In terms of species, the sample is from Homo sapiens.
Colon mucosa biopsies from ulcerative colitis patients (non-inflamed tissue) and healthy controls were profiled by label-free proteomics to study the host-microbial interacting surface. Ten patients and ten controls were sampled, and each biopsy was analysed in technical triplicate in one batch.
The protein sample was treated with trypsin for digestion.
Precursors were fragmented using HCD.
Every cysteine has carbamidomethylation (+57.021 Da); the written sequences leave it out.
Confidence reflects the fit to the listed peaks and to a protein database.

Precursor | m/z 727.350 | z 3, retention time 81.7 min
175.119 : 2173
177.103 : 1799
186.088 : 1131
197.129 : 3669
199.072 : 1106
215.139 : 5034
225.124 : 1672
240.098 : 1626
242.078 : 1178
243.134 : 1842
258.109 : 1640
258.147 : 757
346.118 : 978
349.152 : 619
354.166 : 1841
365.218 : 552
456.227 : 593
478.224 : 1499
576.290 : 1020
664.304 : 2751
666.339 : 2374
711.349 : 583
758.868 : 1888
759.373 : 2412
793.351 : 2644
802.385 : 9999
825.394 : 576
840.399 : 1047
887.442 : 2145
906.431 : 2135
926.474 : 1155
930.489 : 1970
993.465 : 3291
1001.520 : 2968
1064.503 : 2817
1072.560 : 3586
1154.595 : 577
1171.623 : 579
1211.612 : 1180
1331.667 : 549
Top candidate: ELEQYGQCVAAKPESWQR at M+1
Estimated probability: 90%
PTMs: only the fixed ones | Molecular formula: C94H143N27O31S | Matched intensity: 61% | Measured neutral mass: 2179.028 Da (M+1 peak)
Peak annotations: 175.12 = y1, 576.29 = y4, 802.39 = y6, 930.49 = y7, 1001.52 = y8, 1072.56 = y9, 1171.62 = y10, 1331.67 = y11, 666.34 = y11^2+, 758.87 = y13^2+, 840.40 = y14^2+, 243.13 = b2, 1154.60 = y10-NH3, 225.12 = b2-H2O, 354.17 = b3-H2O, 215.14 = a2, 186.09 = int(GQ), 240.10 = int(EQ-H2O), 258.11 = int(EQ), 346.12 = int(GQC), 349.15 = int(QYG), 759.37 = y13^2+ isotope